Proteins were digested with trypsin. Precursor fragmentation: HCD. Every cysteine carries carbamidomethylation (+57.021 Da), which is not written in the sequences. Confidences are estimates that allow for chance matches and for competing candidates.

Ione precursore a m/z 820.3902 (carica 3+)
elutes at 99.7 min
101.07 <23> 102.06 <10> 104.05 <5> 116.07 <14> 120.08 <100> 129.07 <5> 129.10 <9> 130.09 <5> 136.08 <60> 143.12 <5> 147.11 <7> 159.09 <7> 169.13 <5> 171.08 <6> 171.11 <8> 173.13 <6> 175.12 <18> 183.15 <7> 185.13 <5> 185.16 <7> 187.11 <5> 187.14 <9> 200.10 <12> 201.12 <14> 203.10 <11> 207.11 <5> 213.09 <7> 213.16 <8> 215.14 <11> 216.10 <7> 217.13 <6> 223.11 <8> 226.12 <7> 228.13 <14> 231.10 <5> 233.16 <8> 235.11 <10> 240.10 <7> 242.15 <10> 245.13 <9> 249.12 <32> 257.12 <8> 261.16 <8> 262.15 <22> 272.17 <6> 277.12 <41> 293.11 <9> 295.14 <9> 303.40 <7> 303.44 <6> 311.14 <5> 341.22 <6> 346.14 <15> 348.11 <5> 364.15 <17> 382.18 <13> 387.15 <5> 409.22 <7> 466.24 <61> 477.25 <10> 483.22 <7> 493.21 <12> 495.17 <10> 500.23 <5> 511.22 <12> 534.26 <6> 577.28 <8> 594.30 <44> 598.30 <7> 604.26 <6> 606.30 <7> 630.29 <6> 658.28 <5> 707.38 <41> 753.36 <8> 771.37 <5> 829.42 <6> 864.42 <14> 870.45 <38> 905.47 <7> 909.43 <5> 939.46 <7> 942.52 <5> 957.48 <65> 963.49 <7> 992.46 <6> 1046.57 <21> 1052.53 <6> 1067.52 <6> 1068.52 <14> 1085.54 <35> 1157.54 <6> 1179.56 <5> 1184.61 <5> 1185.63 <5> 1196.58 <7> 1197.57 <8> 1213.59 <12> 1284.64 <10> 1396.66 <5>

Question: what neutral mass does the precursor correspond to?
Applying (m/z − 1.00728) × 3 yields 2458.149 Da.

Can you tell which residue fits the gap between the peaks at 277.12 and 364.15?
The gap comes to 87.03. The residue that fits is serine (S), residue mass 87.03.

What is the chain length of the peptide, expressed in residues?
The peptide is 21 residues long.

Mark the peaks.
* 175.12 = y1+ +R
* 262.15 = y2+ +S
* 409.22 = y3+ +F
* 466.24 = y4+ +G
* 594.30 = y5+ +Q
* 707.38 = y6+ +L
* 870.45 = y7+ +Y
* 957.48 = y8+ +S
* 1085.54 = y9+ +Q
* 1213.59 = y10+ +Q
* 1284.64 = y11+ +A
* 277.12 = b2+ +FE
* 364.15 = b3+ +S
* 511.22 = b4+ +F
* 658.28 = b5+ +F
* 771.37 = b6+ +L
* 245.13 = y2-NH3+
* 577.28 = y5-NH3+
* 939.46 = y8-H2O+
* 1067.52 = y9-H2O+
* 1068.52 = y9-NH3+
* 534.26 = y9-H2O++
* 1196.58 = y10-NH3+
* 598.30 = y10-H2O++
* 1396.66 = y12-NH3+
* 346.14 = b3-H2O+
* 493.21 = b4-H2O+
* 753.36 = b6-H2O+
* 249.12 = a2+
* 483.22 = a4+
* 630.29 = a5+
* 173.13 = internal LS-CO
* 200.10 = internal AQ
* 201.12 = internal LS
* 203.10 = internal TE-CO
* 207.11 = internal SF-CO
* 213.09 = internal TE-H2O
* 216.10 = internal QS
* 231.10 = internal TE
* 233.16 = internal FL-CO
* 235.11 = internal SF
* 242.15 = internal LQ
* 257.12 = internal QQ
* 261.16 = internal FL
* 295.14 = internal FF
* 382.18 = internal SFF
* 101.07 = Q immonium
* 102.06 = E immonium
* 120.08 = F immonium
* 136.08 = Y immonium

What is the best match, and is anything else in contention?
FESFFLSSTEAQQSYLQGFSR
Confidence in the match: 99%